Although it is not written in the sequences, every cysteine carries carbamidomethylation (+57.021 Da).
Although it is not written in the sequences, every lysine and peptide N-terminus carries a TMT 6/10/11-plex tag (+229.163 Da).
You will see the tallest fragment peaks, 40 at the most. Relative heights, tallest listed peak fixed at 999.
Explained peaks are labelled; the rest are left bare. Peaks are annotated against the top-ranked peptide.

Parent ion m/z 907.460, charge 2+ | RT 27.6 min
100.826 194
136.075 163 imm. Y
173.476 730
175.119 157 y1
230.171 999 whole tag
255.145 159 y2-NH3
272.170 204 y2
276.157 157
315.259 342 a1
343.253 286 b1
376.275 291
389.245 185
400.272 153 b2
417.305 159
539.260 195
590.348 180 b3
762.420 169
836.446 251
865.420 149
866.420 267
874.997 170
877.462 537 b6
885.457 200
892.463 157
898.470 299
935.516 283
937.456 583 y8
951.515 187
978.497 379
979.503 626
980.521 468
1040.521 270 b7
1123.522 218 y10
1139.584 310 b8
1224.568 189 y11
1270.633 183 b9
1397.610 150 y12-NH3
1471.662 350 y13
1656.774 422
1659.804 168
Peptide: LGW(+3.99)TADYVMANSPR (fairly confident)
Modifications: oxidation to kynurenine on W3
Share of listed intensity explained: 47%
Cleavages seen: 10 of 13
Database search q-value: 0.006
Protein match: Pherophorin domain-containing protein (CHLRE_09g396100v5, A0A2K3DD77)
Protein's organism: Chlamydomonas reinhardtii
Order not fixed by the main ion series: A5-D6, A10-S12

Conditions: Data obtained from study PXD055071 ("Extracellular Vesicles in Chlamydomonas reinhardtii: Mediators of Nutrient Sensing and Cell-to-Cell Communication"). Species: Chlamydomonas reinhardtii. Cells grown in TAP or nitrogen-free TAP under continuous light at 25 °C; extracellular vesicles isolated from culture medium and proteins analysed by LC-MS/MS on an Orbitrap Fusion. The sample: material: extracellular vesicles from culture medium. The enzyme used for digestion was trypsin. The peptide ions were fragmented by HCD; the mass spectrometer was Orbitrap Fusion.